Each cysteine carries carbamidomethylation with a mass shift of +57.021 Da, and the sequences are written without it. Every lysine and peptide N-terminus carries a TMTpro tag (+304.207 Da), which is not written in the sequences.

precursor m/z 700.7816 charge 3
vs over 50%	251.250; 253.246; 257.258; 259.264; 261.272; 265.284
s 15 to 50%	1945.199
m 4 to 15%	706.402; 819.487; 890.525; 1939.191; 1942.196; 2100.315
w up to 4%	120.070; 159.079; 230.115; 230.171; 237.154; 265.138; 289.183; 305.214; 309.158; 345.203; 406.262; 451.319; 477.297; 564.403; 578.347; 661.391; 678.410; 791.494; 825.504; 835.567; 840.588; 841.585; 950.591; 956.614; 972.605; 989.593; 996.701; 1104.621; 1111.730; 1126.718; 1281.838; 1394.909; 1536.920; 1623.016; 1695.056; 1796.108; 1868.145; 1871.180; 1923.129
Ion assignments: tag ion 305.21 | b1 406.26 | y1 451.32 | b2 477.30 | y2 564.40 | b3 578.35 | a4 678.41 | b4 706.40 | a5 791.49 | b5 819.49 | b10++ 825.50 | b6 890.53 | b7 989.59 | y3 996.70 | b8 1104.62 | y4 1111.73 | y6 1281.84 | y7 1394.91 | b9 1536.92 | y10 1695.06 | parent 2100.32
Putative peptide: TATQLAVDKIK (highly likely, 90%)
Modified residues: only the fixed ones
Chemical formula: C76[13C]21H169N17[15N]6O26
Calculated monoisotopic mass: 2099.3136 Da
Mass error: +4.5 ppm
Cleavages seen: 10 of 10
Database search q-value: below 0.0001
Order not shown by the fragments: none

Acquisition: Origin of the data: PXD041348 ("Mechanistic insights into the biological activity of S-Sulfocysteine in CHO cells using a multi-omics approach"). Material from Cricetulus griseus was analysed. The sample: run type: fraction series; strain: CHO-K1 GS; material: cells; extract: tryptic peptides, high pH reversed-phase fraction; fraction: fraction 4. Peptides were produced with trypsin as the protease. Spectra were acquired on timsTOF Pro.